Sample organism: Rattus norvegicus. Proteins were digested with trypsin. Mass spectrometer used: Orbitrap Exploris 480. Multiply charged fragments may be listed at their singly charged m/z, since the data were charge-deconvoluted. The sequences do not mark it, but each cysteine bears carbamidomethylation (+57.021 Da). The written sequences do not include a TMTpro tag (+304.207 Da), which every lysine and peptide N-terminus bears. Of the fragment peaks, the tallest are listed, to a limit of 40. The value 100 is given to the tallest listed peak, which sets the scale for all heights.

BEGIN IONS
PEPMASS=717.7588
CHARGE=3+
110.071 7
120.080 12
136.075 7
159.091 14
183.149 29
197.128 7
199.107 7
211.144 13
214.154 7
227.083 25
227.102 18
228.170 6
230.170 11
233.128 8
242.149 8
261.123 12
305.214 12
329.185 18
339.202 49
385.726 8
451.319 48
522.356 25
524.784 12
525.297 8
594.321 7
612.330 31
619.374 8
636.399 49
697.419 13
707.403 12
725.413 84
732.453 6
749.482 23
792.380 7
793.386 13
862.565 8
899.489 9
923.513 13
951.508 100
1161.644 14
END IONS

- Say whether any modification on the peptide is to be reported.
  The answer is no.

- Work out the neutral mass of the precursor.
  Computed: 2150.255 Da. Method: (m/z − 1.00728) × 3.

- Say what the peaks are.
  - 451.32: y1
- 522.36: y2
- 636.40: y3
- 749.48: y4
- 862.57: y5
- 525.30: b2
- 612.33: b3
- 725.41: b4
- 951.51: b6
- 1161.64: b8
- 619.37: y3-NH3
- 732.45: y4-NH3
- 594.32: b3-H2O
- 707.40: b4-H2O
- 697.42: a4
- 923.51: a6
- 183.15: int. LP-CO
- 199.11: int. PE-CO
- 211.14: int. LP
- 214.15: int. IQ-CO
- 227.10: int. PE
- 242.15: int. IQ
- 339.20: int. PIQ
- 136.08: imm(Y)
- 305.21: cleaved tag

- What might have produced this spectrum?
  GYSLPEPIQLLNAK
Confidence: 99%